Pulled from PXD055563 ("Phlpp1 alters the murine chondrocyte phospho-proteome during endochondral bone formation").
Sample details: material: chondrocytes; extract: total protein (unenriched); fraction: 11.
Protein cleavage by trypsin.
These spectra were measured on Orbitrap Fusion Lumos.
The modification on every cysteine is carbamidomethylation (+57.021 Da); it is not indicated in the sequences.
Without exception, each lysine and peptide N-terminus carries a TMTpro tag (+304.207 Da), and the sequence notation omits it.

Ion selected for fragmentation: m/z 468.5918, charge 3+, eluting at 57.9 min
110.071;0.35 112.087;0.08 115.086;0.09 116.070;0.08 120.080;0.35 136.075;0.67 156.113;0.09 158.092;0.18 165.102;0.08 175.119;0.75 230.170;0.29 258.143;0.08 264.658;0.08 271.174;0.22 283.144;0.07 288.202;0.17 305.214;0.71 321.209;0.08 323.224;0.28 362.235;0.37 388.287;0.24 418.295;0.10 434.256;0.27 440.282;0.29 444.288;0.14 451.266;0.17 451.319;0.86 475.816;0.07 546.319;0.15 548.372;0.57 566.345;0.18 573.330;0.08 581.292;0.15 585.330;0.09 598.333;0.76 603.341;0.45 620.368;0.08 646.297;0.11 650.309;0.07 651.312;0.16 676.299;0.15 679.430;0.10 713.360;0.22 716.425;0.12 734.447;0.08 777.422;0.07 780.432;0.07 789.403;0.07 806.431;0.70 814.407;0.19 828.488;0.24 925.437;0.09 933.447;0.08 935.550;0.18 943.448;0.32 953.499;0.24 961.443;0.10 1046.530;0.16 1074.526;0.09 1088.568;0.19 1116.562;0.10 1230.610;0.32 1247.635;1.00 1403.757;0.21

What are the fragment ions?
Imm-R-NH3 (112.087); Imm-F (120.080); Imm-Y (136.075); y1-NH3 (158.092); y1 (175.119); y2-NH3 (271.174); y2 (288.202); whole tag (305.214); y3 (451.266); b2-NH3 (573.330); y4 (598.333); y5 (713.360); b4-NH3 (789.403); b4 (806.431); y6 (814.407); y7-H2O (925.437); y7 (943.448); b5 (953.499); a6 (1088.568); b6 (1116.562); p (1403.757)

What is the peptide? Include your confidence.
RETDFYLR
Confidence: very high, 99%
Competing matches: nothing close